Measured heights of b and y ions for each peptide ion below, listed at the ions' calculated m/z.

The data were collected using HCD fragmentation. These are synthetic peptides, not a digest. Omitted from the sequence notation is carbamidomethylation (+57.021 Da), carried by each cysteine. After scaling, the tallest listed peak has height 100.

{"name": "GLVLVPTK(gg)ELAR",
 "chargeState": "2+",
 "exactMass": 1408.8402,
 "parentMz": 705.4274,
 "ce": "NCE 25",
 "mz": [171.113, 270.181, 383.265, 464.764, 482.334, 514.298, 570.840, 620.375, 831.468, 928.521, 1027.589, 1140.674],
 "height": [2, 19, 29, 12, 21, 6, 4, 4, 1, 100, 15, 7],
 "annotation": ["b2", "b3", "b4", "y7(2+)", "b5", "y8(2+)", "y9(2+)", "y10(2+)", "y6", "y7", "y8", "y9"]}

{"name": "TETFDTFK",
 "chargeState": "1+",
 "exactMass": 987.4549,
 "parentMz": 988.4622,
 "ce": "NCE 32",
 "mz": [147.113, 231.098, 294.181, 332.145, 395.229, 510.256, 594.241, 657.324, 695.288, 758.372, 842.357],
 "height": [18, 28, 41, 35, 100, 81, 34, 30, 29, 74, 13],
 "annotation": ["y1", "b2", "y2", "b3", "y3", "y4", "b5", "y5", "b6", "y6", "b7"]}

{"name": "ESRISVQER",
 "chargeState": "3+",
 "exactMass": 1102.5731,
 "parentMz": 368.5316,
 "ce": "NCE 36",
 "mz": [175.119, 304.162, 373.183, 432.220, 444.257, 486.267, 487.773, 531.289, 573.299, 618.321, 672.367, 731.405],
 "height": [81, 42, 19, 100, 7, 3, 11, 18, 14, 11, 3, 3],
 "annotation": ["y1", "y2", "b3", "y3", "y7(2+)", "b4", "y8(2+)", "y4", "b5", "y5", "b6", "y6"]}

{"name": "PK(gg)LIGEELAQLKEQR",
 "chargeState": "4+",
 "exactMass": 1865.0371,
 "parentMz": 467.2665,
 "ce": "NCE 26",
 "mz": [175.119, 227.145, 303.178, 329.198, 337.203, 340.198, 376.719, 401.233, 432.220, 436.751, 441.240, 453.282, 493.293, 557.814, 560.315, 566.366, 590.335, 622.336, 623.388, 650.846, 673.399, 752.430, 763.930, 801.458, 872.495, 881.473],
 "height": [3, 2, 9, 9, 9, 6, 7, 12, 9, 73, 5, 20, 83, 100, 14, 39, 3, 28, 37, 68, 16, 26, 3, 6, 7, 14],
 "annotation": ["y1", "b3(2+)", "y2", "y8(3+)", "y5(2+)", "b2", "b6(2+)", "y6(2+)", "y3", "y7(2+)", "b7(2+)", "b3", "y8(2+)", "y9(2+)", "y4", "b4", "y14(3+)", "y10(2+)", "b5", "y11(2+)", "y5", "b6", "y13(2+)", "y6", "y7", "b7"]}

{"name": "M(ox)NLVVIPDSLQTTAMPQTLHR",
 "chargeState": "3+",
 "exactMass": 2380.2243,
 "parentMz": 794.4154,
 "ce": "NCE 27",
 "mz": [175.119, 262.086, 312.178, 375.170, 376.214, 441.734, 474.238, 526.310, 573.307, 642.330, 686.391, 742.388, 751.421, 848.428, 882.461, 904.970, 953.499, 954.504, 985.502, 1004.038, 1054.546, 1060.580, 1155.594, 1283.652, 1695.848],
 "height": [12, 47, 8, 69, 6, 2, 33, 2, 16, 6, 20, 8, 61, 100, 20, 45, 18, 55, 4, 43, 18, 6, 20, 8, 2],
 "annotation": ["y1", "b2", "y2", "b3", "y6(2+)", "y7(2+)", "b4", "y4", "b5", "y11(2+)", "b6", "y13(2+)", "y6", "y15(2+)", "y7", "y16(2+)", "y8", "y17(2+)", "b9", "y18(2+)", "y9", "y19(2+)", "y10", "y11", "y15"]}